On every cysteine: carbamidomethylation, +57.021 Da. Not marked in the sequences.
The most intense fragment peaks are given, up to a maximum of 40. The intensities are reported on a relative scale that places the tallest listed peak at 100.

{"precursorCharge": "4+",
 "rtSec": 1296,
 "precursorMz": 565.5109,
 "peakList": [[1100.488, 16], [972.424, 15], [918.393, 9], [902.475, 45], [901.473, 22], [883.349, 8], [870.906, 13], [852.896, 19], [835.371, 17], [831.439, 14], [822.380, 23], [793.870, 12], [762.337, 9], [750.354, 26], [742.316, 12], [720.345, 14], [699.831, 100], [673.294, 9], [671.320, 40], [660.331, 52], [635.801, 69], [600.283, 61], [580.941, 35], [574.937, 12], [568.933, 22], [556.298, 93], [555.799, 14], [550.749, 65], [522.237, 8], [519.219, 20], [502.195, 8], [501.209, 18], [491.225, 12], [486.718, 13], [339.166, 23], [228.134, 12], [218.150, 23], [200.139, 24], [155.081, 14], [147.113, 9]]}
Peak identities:
| m/z | ion |
|---|---|
| 699.831 | y14 2+ |
| 635.801 | y12 2+ |
| 550.749 | y10 2+ |
| 600.283 | y11 2+ |
| 671.320 | y13 2+ |
| 580.941 | y18 3+ |
| 750.354 | y15 2+ |
| 200.139 | y2-H2O |
| 218.150 | y2 |
| 822.380 | y17 2+ |
| 519.219 | b5 |
| 501.209 | b5-H2O |
| 835.371 | y7 |
| 1100.488 | y10 |
| 972.424 | y8 |
| 155.081 | b2 |
| 720.345 | y6 |
| 486.718 | y8 2+ |
| 870.906 | y18 2+ |
| 491.225 | a5 |
| 742.316 | b8-H2O |
| 793.870 | y16 2+ |
| 228.134 | internal-AVG |
| 673.294 | b7 |
| 918.393 | b10 |
| 147.113 | y1 |
| 502.195 | b5-NH3 |
| 522.237 | y9 2+ |
Sequences that fit:
1. GPNSYPGSTGAAVGAHDACRDAK - firm
Formula: C92H143N31O34S | Calculated mass: 2258.0134 Da | Intensity explained: 68% | Bonds covered: 16 of 22 | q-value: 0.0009 | Protein match: Afadin (AFDN, P55196) | Residues: 1746-1768 | Organism: Homo sapiens | Peptide ends: one end was not made by the enzyme

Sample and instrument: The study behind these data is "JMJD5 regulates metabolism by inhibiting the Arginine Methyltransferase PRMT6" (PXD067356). Organisms in this study: Homo sapiens and Mus musculus. The sample: genotype: JMJD5 catalytically dead mutant. Digested with trypsin. Spectra were recorded on Orbitrap Fusion Lumos using HCD fragmentation.